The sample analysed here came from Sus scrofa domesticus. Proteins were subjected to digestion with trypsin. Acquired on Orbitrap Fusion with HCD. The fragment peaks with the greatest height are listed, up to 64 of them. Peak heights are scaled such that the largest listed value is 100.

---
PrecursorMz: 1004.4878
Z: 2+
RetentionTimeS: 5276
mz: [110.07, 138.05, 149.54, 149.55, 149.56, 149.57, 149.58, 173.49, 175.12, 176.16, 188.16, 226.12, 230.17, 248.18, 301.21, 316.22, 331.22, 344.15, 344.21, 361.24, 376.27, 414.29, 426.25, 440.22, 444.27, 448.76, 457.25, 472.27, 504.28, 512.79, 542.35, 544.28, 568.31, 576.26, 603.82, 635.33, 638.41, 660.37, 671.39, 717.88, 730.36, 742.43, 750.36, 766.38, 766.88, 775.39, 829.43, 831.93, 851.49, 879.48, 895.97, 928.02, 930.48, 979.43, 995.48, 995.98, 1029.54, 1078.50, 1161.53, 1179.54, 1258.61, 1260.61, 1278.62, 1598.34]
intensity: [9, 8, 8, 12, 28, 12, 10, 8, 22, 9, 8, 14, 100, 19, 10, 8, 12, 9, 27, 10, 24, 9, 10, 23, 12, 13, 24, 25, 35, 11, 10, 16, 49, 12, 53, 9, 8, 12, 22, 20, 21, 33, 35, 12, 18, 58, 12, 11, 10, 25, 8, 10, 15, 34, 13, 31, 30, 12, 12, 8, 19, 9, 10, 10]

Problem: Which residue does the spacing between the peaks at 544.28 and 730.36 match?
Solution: Delta = 186.08; match: tryptophan (W) (residue mass 186.08).

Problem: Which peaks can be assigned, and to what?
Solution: 175.12 is y1 +R; 457.25 is y4 +PQG; 544.28 is y5 +S; 730.36 is y6 +W; 829.43 is y7 +V; 930.48 is y8 +T; 1029.54 is y9 +V; 1258.61 is y11 +ND; 344.21 is b1 +[+229.1629]-N; 472.27 is b2 +Q; 635.33 is b3 +Y; 750.36 is b4 +D; 979.43 is b6 +ND; 1078.50 is b7 +V; 1179.54 is b8 +T; 1278.62 is b9 +V; 440.22 is y4-NH3; 1161.53 is b8-H2O; 1260.61 is b9-H2O; 316.22 is a1; 444.27 is a2; 995.48 is precursor-H2O++; 995.98 is precursor-NH3++; 230.17 is cleaved tag

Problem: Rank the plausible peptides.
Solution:
1. [+229.1629]-NQYDNDVTVWSPQGR (prob. 99%)

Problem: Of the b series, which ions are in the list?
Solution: b1, b2, b3, b4, b6, b7, b8 and b9.